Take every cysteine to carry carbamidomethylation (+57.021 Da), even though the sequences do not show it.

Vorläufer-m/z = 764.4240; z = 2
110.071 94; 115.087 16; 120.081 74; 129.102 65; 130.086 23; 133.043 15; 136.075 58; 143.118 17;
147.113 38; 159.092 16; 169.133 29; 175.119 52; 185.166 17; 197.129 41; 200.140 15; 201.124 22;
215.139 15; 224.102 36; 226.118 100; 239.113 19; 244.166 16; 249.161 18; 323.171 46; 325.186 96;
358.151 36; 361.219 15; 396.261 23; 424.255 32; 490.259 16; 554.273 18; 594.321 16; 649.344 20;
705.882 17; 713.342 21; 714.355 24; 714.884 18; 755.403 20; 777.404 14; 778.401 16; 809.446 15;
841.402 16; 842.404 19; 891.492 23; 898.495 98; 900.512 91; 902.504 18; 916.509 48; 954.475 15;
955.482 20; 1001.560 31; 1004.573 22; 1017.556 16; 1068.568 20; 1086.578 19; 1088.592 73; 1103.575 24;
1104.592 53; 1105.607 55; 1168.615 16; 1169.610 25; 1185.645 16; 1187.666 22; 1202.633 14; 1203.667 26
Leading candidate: VPQVSTP[Oxidation]TLVEVSR
How sure: 70%
Interpreted peaks: 175.119 [y1] | 361.219 [y3] | 490.259 [y4] | 916.509 [y8] | 1017.556 [y9] | 1104.592 [y10] | 1203.667 [y11] | 714.884 [y13^2+] | 197.129 [b2] | 325.186 [b3] | 424.255 [b4] | 898.495 [y8-18] | 1086.578 [y10-18] | 1185.645 [y11-18] | 705.882 [y13-18^2+] | 594.321 [b6-18] | 169.133 [a2] | 396.261 [a4]

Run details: The sample material stems from Homo sapiens. Sample conditions: material: wound fluid; clinical group: fingertip amputation wound; treatment: silicone finger cap. Digestion was done with trypsin. Recorded on Q Exactive HF.